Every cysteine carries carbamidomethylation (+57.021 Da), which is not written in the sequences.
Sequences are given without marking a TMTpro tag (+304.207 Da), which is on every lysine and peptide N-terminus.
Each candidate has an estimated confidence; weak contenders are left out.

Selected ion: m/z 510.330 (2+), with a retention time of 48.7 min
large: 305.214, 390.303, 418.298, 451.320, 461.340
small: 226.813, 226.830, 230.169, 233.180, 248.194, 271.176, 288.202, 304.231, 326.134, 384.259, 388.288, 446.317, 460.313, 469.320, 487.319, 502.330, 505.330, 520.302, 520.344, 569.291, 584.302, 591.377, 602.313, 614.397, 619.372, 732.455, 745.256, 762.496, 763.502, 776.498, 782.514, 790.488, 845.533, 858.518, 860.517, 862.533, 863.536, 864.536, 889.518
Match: TGGVILR
Match confidence: 90%
Modifications: only the fixed ones
Backbone bonds with an ion: 5 of 6
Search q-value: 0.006
Protein: Lipoprotein (Bd0050, Q6MRM5)
Species: Bdellovibrio bacteriovorus
Identified fragments:
m/z 305.214: tag ion
m/z 619.372: b4
m/z 732.455: b5
m/z 591.377: a4
m/z 271.176: y2-NH3
m/z 845.533: b6
m/z 520.302: b3
m/z 614.397: y6
m/z 288.202: y2
m/z 384.259: y3-NH3

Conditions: The material is from Bdellovibrio bacteriovorus HD100. Recorded for this sample: strain: HD100 and K-12 MG1655; material: cell pellet; genotype: wild type; medium: Ca/HEPES buffer. enzyme=trypsin. The data come from Orbitrap Fusion Lumos.